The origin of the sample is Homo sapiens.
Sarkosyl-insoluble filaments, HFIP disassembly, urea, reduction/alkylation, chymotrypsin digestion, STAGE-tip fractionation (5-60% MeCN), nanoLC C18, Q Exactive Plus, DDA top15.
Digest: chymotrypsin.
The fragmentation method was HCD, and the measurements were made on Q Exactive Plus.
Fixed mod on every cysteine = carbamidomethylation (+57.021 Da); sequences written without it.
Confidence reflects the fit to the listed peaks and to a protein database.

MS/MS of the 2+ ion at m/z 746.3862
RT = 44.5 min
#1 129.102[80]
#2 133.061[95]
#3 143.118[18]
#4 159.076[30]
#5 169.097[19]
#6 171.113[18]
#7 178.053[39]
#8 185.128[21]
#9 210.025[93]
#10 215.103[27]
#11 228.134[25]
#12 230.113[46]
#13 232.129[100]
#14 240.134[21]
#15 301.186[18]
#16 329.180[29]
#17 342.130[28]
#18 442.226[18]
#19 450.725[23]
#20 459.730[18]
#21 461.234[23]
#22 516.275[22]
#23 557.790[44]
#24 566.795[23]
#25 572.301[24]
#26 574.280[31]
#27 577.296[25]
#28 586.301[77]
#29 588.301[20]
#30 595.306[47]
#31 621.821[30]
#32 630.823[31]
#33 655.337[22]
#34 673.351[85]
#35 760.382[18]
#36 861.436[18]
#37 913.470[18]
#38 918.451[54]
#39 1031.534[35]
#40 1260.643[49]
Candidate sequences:
1. TGTKDAVSTGLTGAVN 0.99
Calculated mass: 1490.7577 Da
Share of listed intensity explained: 71%
Cleavages seen: 11 of 15
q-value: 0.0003
Taxon: Homo sapiens
Neutral mass: 1490.758 Da
Termini: one end was not made by the enzyme
Residues the ladder does not order: T1-G2, T3-A6
Annotation: 232.129: y2, 133.061: y1, 673.351: b7, 586.301: b13-H2O++, 918.451: b10, 1260.643: b14, 595.306: b13++, 230.113: internal TGA, 557.790: b12-H2O++, 1031.534: b11, 574.280: b6, 630.823: b14++, 621.821: b14-H2O++, 159.076: b2, 329.180: internal GLTG, 215.103: y2-NH3, 228.134: internal GAV, 566.795: b12++, 461.234: y5, 450.725: b10-H2O++, 655.337: b7-H2O, 516.275: b11++, 143.118: internal AV-CO, 171.113: internal AV, 861.436: b9, 459.730: b10++, 760.382: b8